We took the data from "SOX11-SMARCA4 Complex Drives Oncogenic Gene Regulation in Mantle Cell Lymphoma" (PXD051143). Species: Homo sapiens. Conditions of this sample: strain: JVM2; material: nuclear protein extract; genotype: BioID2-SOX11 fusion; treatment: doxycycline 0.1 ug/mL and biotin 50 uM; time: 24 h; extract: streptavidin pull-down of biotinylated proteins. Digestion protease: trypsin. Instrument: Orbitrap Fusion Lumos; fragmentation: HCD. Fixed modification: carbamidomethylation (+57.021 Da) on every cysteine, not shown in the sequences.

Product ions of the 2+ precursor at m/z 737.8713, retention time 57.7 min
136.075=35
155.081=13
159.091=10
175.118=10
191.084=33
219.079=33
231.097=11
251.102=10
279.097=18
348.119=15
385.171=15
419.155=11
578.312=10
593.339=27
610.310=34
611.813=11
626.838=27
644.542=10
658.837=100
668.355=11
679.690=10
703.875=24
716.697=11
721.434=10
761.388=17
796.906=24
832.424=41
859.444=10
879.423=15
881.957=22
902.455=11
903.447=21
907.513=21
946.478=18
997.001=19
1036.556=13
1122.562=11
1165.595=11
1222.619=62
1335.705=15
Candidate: SAPPPM[Oxidation]NFTDLLR
Conf.: probable
Alternative assignments: nothing close
Molecular formula: C65H103N17O20S
Calculated monoisotopic mass: 1473.7286 Da
Precursor mass error: -0.4 ppm
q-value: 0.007
Source protein: Protein SPT2 homolog (SPTY2D1, Q68D10)
Observed mass: 1473.728 Da
Peak identities: 658.837 y11++ | 610.310 y10++ | 626.838 y11-CH4SO++ | 1122.562 y9 | 175.118 y1 | 578.312 y10-CH4SO++
Probably co-isolated: M[Oxidation]ATEVAADALGEEWKGYVVR, 3+, precursor 737.70. Ions: 219.079 b2 | 593.339 y5 | 721.434 y6 | 907.513 y7 | 1036.556 y8 | 1165.595 y9 | 1222.619 y10 | 1335.705 y11